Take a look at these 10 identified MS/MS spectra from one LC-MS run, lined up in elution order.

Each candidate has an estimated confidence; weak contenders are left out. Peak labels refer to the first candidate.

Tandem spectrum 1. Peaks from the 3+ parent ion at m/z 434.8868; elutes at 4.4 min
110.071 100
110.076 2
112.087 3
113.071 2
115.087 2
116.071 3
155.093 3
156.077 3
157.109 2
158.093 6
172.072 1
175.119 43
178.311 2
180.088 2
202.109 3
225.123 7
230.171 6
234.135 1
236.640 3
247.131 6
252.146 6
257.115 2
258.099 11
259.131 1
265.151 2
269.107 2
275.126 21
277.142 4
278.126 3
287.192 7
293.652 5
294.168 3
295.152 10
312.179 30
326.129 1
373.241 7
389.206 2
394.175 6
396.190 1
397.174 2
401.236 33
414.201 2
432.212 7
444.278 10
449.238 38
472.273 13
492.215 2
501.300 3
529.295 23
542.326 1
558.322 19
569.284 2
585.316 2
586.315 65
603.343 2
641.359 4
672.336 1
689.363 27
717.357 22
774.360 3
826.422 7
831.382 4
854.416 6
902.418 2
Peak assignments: 175.119: y1 | 312.179: y2 | 449.238: y3 | 225.123: y3 2+ | 293.652: y4 2+ | 774.360: y6 | 831.382: y7 | 902.418: y8 | 287.192: b1 | 401.236: b2 | 472.273: b3 | 529.295: b4 | 586.315: b5 | 717.357: b6 | 854.416: b7 | 157.109: y1-H2O | 158.093: y1-NH3 | 294.168: y2-H2O | 295.152: y2-NH3 | 432.212: y3-NH3 | 569.284: b5-NH3 | 373.241: a2 | 444.278: a3 | 501.300: a4 | 558.322: a5 | 689.363: a6 | 826.422: a7 | 247.131: HH-CO internal | 269.107: MH internal | 275.126: HH internal | 326.129: GMH internal | 110.071: immonium H | 112.087: immonium R-NH3 | 230.171: cleaved tag
Peptide: (tmt)-GNAGGMHHHR, confident
Molecular formula: C50[13C]4H84N21[15N]O14S
Error: +1.8 ppm
Cleavages seen: 9 of 9
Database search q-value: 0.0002

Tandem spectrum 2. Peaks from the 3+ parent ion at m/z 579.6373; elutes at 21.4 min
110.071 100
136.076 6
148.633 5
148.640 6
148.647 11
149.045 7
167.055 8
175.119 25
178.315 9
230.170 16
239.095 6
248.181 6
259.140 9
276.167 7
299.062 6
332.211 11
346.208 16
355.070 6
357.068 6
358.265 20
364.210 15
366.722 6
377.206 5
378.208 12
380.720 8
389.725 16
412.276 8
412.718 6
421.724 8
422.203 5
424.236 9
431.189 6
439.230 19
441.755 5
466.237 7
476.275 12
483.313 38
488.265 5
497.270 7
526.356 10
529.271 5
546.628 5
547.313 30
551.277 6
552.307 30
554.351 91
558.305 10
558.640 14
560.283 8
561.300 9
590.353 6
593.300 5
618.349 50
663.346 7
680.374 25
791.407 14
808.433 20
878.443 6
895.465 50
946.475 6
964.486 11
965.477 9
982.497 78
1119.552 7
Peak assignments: 175.119: y1 | 276.167: y2 | 439.230: y3 | 680.374: y5 | 808.433: y6 | 895.465: y7 | 982.497: y8 | 1119.552: y9 | 560.283: y9 2+ | 377.206: b1 | 476.275: b2 | 547.313: b3 | 618.349: b4 | 378.208: b5 2+ | 421.724: b6 2+ | 529.271: b8 2+ | 593.300: b9 2+ | 259.140: y2-NH3 | 422.203: y3-NH3 | 663.346: y5-NH3 | 791.407: y6-NH3 | 878.443: y7-NH3 | 964.486: y8-H2O | 965.477: y8-NH3 | 551.277: y9-H2O 2+ | 412.276: b2-CH4SO | 483.313: b3-CH4SO | 554.351: b4-CH4SO | 412.718: b6-H2O 2+ | 590.353: a4 | 558.305: p-CH4SO 3+ | 431.189: SSQQ internal | 110.071: immonium H | 136.076: immonium Y | 230.170: cleaved tag | 558.640: p-CH4SO 3+ iso1
Peptide: (tmt)-M(ox)VAAHSSQQIYTR, confident
Molecular formula: C71[13C]4H122N21[15N]O23S
Error: +1.3 ppm
Cleavages seen: 12 of 12
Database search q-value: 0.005

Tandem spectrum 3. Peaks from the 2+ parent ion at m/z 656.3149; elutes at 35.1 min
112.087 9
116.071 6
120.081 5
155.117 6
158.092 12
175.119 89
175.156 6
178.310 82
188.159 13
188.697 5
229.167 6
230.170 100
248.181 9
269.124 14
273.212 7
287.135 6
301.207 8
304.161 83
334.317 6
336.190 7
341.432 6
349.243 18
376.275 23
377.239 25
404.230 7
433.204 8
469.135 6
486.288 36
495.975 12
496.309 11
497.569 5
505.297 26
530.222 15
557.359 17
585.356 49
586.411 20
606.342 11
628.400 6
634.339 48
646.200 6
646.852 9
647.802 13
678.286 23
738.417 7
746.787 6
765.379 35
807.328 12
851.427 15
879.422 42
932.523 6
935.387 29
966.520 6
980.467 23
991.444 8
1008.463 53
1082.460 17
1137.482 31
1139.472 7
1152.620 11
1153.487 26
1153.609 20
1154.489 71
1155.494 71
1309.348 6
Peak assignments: 175.119: y1 | 304.161: y2 | 433.204: y3 | 678.286: y5 | 807.328: y6 | 935.387: y7 | 377.239: b1 | 505.297: b2 | 634.339: b3 | 765.379: b4 | 879.422: b5 | 1008.463: b6 | 158.092: y1-NH3 | 287.135: y2-NH3 | 530.222: y4-NH3 | 991.444: b6-NH3 | 349.243: a1 | 606.342: a3 | 851.427: a5 | 980.467: a6 | 647.802: p-NH3 2+ | 112.087: immonium R-NH3 | 120.081: immonium F | 230.170: cleaved tag
Peptide: (tmt)-FQEMNEER, confident
Molecular formula: C52[13C]4H87N14[15N]O19S
Error: +1.9 ppm
Cleavages seen: 7 of 7
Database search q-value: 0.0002

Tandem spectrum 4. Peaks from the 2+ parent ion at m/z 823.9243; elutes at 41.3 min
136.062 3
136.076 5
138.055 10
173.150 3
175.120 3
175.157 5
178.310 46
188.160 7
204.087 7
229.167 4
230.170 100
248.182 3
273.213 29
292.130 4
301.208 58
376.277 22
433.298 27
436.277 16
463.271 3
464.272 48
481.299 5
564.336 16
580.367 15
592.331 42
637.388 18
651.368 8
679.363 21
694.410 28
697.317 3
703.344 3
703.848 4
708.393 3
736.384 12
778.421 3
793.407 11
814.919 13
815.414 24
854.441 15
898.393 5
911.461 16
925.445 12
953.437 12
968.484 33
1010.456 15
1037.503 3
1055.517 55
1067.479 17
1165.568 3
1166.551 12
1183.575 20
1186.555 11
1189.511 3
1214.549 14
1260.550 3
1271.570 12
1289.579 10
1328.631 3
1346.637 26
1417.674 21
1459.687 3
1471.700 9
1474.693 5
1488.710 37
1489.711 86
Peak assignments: 376.277: y1 | 433.298: y2 | 580.367: y3 | 637.388: y4 | 694.410: y5 | 854.441: y6 | 911.461: y7 | 968.484: y8 | 1055.517: y9 | 1183.575: y10 | 1346.637: y11 | 301.208: b1 | 464.272: b2 | 592.331: b3 | 679.363: b4 | 736.384: b5 | 793.407: b6 | 953.437: b7 | 1010.456: b8 | 1067.479: b9 | 1214.549: b10 | 1271.570: b11 | 1037.503: y9-H2O | 1165.568: y10-H2O | 1166.551: y10-NH3 | 1328.631: y11-H2O | 273.213: a1 | 436.277: a2 | 564.336: a3 | 651.368: a4 | 708.393: a5 | 925.445: a7 | 1186.555: a10 | 814.919: p-H2O 2+ | 815.414: p-NH3 2+ | 292.130: YQ internal | 136.076: immonium Y | 230.170: cleaved tag
Peptide: (tmt)-AYQSGGC(cam)GGFGK(tmt), confident
Molecular formula: C66[13C]8H113N17[15N]2O21S
Error: +3.2 ppm
Cleavages seen: 11 of 11
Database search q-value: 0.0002

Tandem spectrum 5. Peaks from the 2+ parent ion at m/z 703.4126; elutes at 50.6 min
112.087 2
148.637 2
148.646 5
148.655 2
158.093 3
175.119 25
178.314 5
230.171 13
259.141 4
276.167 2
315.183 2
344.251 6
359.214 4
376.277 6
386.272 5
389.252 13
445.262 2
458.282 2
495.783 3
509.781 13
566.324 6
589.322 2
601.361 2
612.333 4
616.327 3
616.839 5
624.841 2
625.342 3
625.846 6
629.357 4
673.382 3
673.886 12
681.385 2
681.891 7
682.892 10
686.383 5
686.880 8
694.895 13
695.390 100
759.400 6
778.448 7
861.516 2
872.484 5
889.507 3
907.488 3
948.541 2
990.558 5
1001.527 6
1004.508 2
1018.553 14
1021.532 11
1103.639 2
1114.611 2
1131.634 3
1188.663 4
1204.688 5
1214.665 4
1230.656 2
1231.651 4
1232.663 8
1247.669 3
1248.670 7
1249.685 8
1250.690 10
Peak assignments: 376.277: y1 | 948.541: y6 | 359.214: b1 | 458.282: b2 | 589.322: b3 | 694.895: p-NH3 2+ | 230.171: cleaved tag
Peptide: (tmt)-EVMQEAIK(tmt), fairly confident
Molecular formula: C56[13C]8H110N12[15N]2O18S
Error: +3.8 ppm
Cleavages seen: 4 of 7
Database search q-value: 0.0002
Probably co-isolated: (tmt)-RNEFIELTR, 2+, precursor 703.90. Ions: 175.119: y1 | 276.167: y2 | 389.252: y3 | 629.357: b3 | 778.448: y6 | 889.507: b5 | 907.488: y7 | 1018.553: b6 | 1021.532: y8 | 1131.634: b7

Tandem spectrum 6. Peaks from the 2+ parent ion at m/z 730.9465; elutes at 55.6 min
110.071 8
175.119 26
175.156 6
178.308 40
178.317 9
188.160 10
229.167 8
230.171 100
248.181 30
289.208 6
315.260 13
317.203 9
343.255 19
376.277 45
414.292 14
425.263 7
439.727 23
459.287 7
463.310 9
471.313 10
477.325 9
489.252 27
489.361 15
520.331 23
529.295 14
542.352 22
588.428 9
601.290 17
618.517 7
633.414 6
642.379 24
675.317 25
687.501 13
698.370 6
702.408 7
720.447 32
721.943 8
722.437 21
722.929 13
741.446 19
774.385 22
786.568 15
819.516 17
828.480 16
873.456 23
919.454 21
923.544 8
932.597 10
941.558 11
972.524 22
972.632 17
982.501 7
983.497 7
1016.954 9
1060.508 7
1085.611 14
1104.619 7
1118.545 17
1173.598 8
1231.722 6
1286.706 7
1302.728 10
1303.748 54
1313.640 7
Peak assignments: 376.277: y1 | 463.310: y2 | 520.331: y3 | 633.414: y4 | 720.447: y5 | 819.516: y6 | 932.597: y7 | 529.295: b3 | 642.379: b4 | 741.446: b5 | 828.480: b6 | 941.558: b7 | 1085.611: b9 | 721.943: p-H2O 2+ | 722.437: p-NH3 2+ | 230.171: cleaved tag
Peptide: (tmt)-GNQLVSLGSK(tmt), confident
Molecular formula: C58[13C]8H115N15[15N]2O19
Error: +1.4 ppm
Cleavages seen: 7 of 9
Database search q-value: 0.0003
Probably co-isolated: (tmt)-LAQPC(cam)C(cam)TLIR, 2+, precursor 730.90. Ions: 175.119: y1 | 414.292: b2 | 542.352: b3 | 919.454: y7 | 1060.508: b7 | 1118.545: y9 | 1173.598: b8

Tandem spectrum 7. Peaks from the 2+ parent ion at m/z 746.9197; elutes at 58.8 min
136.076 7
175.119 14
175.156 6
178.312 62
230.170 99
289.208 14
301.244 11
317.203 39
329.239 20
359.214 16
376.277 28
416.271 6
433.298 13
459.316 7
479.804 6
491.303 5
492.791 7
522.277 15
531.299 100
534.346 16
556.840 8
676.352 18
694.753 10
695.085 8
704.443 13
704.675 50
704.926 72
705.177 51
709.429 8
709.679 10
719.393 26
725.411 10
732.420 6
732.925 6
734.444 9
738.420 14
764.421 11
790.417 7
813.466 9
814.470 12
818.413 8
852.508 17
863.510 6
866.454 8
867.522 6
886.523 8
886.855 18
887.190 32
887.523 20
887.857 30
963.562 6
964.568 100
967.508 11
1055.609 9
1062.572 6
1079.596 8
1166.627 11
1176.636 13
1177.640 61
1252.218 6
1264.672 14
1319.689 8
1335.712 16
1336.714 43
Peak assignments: 175.119: y1 | 1079.596: y10 | 1176.636: y11 | 317.203: b1 | 813.466: b6 | 790.417: y7-H2O | 289.208: a1 | 136.076: immonium Y | 230.170: cleaved tag
Peptide: (tmt)-SPLTGQIGAYTR, fairly confident
Molecular formula: C63[13C]4H110N17[15N]O20
Error: +0.0 ppm
Cleavages seen: 4 of 11
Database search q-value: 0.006

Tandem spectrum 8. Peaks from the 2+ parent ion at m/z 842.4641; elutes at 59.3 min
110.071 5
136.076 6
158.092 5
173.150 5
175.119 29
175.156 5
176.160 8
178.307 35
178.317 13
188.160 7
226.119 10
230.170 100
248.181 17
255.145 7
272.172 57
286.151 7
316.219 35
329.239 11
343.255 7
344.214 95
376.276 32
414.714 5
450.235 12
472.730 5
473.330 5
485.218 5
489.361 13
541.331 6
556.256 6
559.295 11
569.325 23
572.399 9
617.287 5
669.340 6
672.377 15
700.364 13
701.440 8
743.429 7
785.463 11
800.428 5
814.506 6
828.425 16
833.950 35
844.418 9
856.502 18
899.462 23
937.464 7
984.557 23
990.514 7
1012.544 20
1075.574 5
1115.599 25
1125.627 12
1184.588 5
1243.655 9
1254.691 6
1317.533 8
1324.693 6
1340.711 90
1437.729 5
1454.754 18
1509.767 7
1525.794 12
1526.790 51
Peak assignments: 175.119: y1 | 559.295: y4 | 672.377: y5 | 785.463: y6 | 856.502: y7 | 984.557: y8 | 1115.599: y9 | 1243.655: y10 | 1340.711: y11 | 344.214: b1 | 569.325: b3 | 700.364: b4 | 828.425: b5 | 899.462: b6 | 1012.544: b7 | 1125.627: b8 | 158.092: y1-NH3 | 286.151: y2-NH3 | 316.219: a1 | 541.331: a3 | 800.428: a5 | 833.950: p-NH3 2+ | 226.119: PQ internal | 485.218: PQMQ internal | 556.256: PQMQA internal | 669.340: PQMQAL internal | 230.170: cleaved tag
Peptide: (tmt)-NPQMQALLQQQR, confident
Molecular formula: C68[13C]4H123N22[15N]O21S
Error: +2.8 ppm
Cleavages seen: 9 of 11
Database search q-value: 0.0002

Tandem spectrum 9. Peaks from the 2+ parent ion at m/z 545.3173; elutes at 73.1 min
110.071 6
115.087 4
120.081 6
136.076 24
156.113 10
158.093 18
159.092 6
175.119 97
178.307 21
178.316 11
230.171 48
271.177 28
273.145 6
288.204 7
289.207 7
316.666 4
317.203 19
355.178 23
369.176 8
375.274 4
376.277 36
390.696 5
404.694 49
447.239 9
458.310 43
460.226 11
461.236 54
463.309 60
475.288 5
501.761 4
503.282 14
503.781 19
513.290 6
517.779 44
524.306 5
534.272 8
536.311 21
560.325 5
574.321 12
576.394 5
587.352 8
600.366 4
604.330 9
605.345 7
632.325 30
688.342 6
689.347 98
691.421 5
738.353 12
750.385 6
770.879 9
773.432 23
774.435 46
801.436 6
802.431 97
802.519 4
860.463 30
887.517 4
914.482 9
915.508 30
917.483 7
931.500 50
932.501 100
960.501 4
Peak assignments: 175.119: y1 | 288.204: y2 | 458.310: y4 | 587.352: y5 | 773.432: y6 | 317.203: b1 | 503.282: b2 | 632.325: b3 | 689.347: b4 | 802.431: b5 | 915.508: b6 | 158.093: y1-NH3 | 271.177: y2-NH3 | 289.207: a1 | 475.288: a2 | 604.330: a3 | 774.435: a5 | 887.517: a6 | 536.311: p-H2O 2+ | 159.092: immonium W | 230.171: cleaved tag
Peptide: (tmt)-SWEGILR, confident
Molecular formula: C47[13C]4H81N12[15N]O13
Error: +1.8 ppm
Cleavages seen: 6 of 6
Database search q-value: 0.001

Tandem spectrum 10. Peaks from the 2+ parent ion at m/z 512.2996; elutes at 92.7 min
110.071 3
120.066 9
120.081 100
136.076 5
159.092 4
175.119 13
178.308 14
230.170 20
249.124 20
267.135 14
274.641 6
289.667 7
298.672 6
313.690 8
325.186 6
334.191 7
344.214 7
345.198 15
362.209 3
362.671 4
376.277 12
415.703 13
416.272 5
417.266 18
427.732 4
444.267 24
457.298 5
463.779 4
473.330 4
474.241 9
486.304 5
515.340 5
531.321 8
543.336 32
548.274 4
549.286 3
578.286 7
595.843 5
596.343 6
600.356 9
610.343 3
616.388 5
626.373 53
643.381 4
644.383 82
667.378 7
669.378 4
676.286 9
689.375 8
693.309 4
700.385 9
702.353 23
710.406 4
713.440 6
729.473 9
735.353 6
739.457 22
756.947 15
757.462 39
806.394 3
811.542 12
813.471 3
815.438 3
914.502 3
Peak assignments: 120.066: y1 | 267.135: y2 | 345.198: b1 | 444.267: b2 | 543.336: b3 | 644.383: b4 | 757.462: b5 | 249.124: y2-H2O | 362.209: y3-H2O | 626.373: b4-H2O | 739.457: b5-H2O | 416.272: a2 | 515.340: a3 | 616.388: a4 | 729.473: a5 | 120.081: immonium F | 230.170: cleaved tag
Peptide: (tmt)-DVVTLFT, confident
Molecular formula: C45[13C]4H79N8[15N]O14
Error: -0.4 ppm
Cleavages seen: 6 of 6
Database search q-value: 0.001

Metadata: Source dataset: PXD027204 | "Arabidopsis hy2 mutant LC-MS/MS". The sample material stems from Arabidopsis thaliana. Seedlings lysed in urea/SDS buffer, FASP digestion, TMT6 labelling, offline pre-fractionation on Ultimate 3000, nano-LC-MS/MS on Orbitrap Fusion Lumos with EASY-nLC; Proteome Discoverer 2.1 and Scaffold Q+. The sample: strain: Col-4; material: seedlings; genotype: wild type; medium: half-strength Murashige and Skoog, 1% sucrose, agar; fraction: 5. The protease used was trypsin. Peptides were fragmented with HCD and the spectra were recorded on Orbitrap Fusion Lumos.